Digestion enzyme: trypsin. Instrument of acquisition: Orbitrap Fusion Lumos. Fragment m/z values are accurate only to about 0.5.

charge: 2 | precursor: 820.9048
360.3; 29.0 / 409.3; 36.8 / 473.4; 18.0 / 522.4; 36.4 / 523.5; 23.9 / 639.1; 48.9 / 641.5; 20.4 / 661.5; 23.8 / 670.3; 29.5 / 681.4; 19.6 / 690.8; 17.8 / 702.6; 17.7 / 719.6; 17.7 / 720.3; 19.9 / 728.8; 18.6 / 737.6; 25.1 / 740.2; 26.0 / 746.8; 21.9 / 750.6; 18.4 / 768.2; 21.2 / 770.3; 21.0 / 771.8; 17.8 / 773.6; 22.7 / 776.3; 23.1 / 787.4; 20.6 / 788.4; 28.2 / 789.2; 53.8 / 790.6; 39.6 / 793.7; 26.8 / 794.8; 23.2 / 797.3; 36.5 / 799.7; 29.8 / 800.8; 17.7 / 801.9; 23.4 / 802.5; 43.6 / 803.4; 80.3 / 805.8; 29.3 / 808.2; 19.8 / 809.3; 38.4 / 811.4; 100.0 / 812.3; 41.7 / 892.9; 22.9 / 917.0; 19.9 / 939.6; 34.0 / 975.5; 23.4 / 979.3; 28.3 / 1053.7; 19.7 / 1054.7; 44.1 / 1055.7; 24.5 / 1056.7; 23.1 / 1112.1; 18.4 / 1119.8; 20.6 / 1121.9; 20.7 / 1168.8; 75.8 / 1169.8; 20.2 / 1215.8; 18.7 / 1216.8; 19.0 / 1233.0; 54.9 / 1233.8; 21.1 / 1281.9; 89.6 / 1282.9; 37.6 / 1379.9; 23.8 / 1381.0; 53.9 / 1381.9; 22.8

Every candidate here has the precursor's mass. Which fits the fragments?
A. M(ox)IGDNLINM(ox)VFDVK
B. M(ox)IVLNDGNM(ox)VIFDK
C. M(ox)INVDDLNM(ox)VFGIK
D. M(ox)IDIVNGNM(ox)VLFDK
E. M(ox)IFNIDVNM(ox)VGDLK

It is B, M(ox)IVLNDGNM(ox)VIFDK.

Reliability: almost certain, 99%
Assigned peaks: 409.3 y3, 522.4 y4, 939.6 y8, 1054.7 y9, 1168.8 y10, 1281.9 y11, 641.5 y11²⁺, 1381.0 y12, 360.3 b3, 473.4 b4, 702.6 b6, 1119.8 b10, 1233.0 b11, 1379.9 b12, 750.6 y6-H2O, 1215.8 b11-NH3, 1055.7 y9 isotope, 1169.8 y10 isotope, 1282.9 y11 isotope, 1381.9 y12 isotope